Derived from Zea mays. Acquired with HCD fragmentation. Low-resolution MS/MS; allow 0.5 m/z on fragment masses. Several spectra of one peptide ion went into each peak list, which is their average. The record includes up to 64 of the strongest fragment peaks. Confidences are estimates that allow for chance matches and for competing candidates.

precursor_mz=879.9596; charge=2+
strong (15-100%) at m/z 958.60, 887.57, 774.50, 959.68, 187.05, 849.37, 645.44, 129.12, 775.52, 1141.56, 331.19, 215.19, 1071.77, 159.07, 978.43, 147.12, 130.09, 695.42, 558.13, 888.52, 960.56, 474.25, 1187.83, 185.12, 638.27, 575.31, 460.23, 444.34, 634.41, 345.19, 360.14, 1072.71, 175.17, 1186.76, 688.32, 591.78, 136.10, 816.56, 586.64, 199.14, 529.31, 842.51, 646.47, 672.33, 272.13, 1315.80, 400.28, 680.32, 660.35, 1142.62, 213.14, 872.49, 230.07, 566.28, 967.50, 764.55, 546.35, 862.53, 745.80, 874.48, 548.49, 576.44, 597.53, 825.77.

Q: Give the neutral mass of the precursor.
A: Mass (neutral) 1757.905 Da, computed as (m/z − 1.00728) × 2.

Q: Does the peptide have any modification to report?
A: No, none.

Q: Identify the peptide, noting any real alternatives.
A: ITNDEDIAIESNVVVK
Probability correct: 0.99
Lower-ranked matches: none

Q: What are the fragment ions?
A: 958.60 (y9); 887.57 (y8); 774.50 (y7); 959.68 (y9 iso1); 187.05 (a2); 645.44 (y6); 129.12 (y1-H2O); 775.52 (y7 iso1); 215.19 (b2); 1071.77 (y10); 147.12 (y1); 888.52 (y8 iso1); 444.34 (y4 or b4); 345.19 (y3); 1072.71 (y10 iso1); 1186.76 (y11); 688.32 (b6); 1315.80 (y12); 660.35 (a6); 872.49 (b8); 967.50 (b9-H2O)

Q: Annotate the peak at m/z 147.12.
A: The peak at m/z 147.12 is the ion y1, which here means the last residue (K), charge 1+.

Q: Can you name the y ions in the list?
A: y1, y3, y6, y7, y8, y9, y10, y11 and y12.